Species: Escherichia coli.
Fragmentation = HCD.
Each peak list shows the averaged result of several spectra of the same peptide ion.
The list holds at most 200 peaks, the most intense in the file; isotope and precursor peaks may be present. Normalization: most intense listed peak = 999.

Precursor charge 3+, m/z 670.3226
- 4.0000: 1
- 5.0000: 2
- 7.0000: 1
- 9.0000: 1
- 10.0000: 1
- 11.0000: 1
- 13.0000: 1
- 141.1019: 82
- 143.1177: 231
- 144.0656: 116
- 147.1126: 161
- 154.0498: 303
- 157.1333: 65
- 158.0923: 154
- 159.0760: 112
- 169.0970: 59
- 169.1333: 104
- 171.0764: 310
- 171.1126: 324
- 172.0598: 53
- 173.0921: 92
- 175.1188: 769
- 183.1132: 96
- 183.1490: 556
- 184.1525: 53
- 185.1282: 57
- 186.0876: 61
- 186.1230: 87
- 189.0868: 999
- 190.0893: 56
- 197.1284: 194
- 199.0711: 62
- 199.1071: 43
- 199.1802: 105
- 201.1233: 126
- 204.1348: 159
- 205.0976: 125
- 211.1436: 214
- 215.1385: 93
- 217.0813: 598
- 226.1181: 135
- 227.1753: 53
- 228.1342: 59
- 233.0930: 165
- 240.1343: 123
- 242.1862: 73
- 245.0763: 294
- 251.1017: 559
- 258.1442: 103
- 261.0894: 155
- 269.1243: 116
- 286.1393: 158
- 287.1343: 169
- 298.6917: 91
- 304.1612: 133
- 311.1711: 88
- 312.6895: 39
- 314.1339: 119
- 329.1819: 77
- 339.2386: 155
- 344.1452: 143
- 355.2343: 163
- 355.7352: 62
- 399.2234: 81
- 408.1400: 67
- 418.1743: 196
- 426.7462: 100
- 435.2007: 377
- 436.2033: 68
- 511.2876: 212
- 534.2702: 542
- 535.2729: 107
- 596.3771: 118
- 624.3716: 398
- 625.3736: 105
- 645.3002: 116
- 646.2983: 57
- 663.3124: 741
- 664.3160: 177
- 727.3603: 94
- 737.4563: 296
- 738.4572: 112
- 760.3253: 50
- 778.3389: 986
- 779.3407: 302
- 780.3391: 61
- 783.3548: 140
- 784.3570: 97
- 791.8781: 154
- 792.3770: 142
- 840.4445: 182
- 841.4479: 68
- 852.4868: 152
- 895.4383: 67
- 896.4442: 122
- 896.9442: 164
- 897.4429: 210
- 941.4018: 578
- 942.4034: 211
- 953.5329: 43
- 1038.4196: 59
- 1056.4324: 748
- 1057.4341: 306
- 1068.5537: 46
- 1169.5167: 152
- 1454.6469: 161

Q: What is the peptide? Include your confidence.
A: SEPIKGDLLN[Deamidated]YDEVMER
Match probability: 99%

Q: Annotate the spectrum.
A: a2 189.0868, y6 778.3389, y1 175.1188, y8 1056.4324, y5 663.3124, b2 217.0813, y7 941.4018, internal-PI-CO 183.1490, y4 534.2702, internal-PIKGDL 624.3716, y3 435.2007, y8 M+1 1057.4341, y6 M+1 779.3407, internal-DE 245.0763, internal-PI 211.1436, internal-PIKGD 511.2876, y7 M+1 942.4034, y15++ M+1 897.4429, y3-NH3 418.1743, b8 840.4445, y5 M+1 664.3160, y2-NH3 287.1343, internal-ME-CO 233.0930, y15++ 896.9442, y12 1454.6469, a3 286.1393, internal-ME 261.0894, internal-PIK 339.2386, y13++ 791.8781, y1-NH3 158.0923, y9 1169.5167, internal-DEV 344.1452, y13++ M+1 792.3770, y13-NH3++ 783.3548, y2 304.1612, b3 314.1339, y5-H2O 645.3002, y4 M+1 535.2729, internal-PIKGDL M+1 625.3736, internal-LL-CO 199.1802, b7 727.3603, internal-KG 186.1230, internal-GDLL 399.2234, internal-IK 242.1862, y3 M+1 436.2033, b8 M+1 841.4479, internal-YDE 408.1400, b2-H2O 199.0711, y6 M+2 780.3391, y8-H2O 1038.4196, y5-H2O M+1 646.2983, a2 M+1 190.0893, internal-PI-CO M+1 184.1525, internal-LL 227.1753, y6-H2O 760.3253, b10 1068.5537, b9 953.5329

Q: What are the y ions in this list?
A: y1, y2, y3, y4, y5, y6, y7, y8, y9, y12, y13 and y15.